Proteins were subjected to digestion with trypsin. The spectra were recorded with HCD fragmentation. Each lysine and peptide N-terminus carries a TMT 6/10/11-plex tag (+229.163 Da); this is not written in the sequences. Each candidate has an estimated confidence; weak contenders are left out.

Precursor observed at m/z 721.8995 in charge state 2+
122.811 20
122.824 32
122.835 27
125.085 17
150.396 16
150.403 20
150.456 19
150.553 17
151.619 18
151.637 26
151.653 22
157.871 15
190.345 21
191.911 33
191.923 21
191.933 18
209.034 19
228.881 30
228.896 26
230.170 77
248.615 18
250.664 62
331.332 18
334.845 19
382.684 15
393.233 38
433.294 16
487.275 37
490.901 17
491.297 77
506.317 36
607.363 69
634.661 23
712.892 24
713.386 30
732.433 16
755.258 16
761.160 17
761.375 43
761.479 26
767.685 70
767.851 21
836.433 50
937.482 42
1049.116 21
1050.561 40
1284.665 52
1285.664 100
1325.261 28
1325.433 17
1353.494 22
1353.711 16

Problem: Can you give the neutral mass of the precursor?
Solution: 1441.784 Da, where the mass equals 2 times (m/z − 1.00728).

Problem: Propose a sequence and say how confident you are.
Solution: YLTNDSSGK (very high)

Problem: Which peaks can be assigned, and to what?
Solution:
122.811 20 n/a
122.824 32 n/a
122.835 27 n/a
125.085 17 n/a
150.396 16 n/a
150.403 20 n/a
150.456 19 n/a
150.553 17 n/a
151.619 18 n/a
151.637 26 n/a
151.653 22 n/a
157.871 15 n/a
190.345 21 n/a
191.911 33 n/a
191.923 21 n/a
191.933 18 n/a
209.034 19 n/a
228.881 30 n/a
228.896 26 n/a
230.170 77 cleaved tag
248.615 18 n/a
250.664 62 n/a
331.332 18 n/a
334.845 19 n/a
382.684 15 n/a
393.233 38 b1
433.294 16 y2
487.275 37 n/a
490.901 17 n/a
491.297 77 n/a
506.317 36 b2
607.363 69 b3
634.661 23 n/a
712.892 24 parent-H2O 2+
713.386 30 parent-NH3 2+
732.433 16 n/a
755.258 16 n/a
761.160 17 n/a
761.375 43 n/a
761.479 26 n/a
767.685 70 n/a
767.851 21 n/a
836.433 50 b5
937.482 42 y7
1049.116 21 n/a
1050.561 40 y8
1284.665 52 n/a
1285.664 100 n/a
1325.261 28 n/a
1325.433 17 n/a
1353.494 22 n/a
1353.711 16 n/a

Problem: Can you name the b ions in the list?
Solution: b1, b2, b3 and b5.

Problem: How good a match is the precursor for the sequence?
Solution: The expected m/z is 721.8982, making the error +1.8 ppm.

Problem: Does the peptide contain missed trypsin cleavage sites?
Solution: No.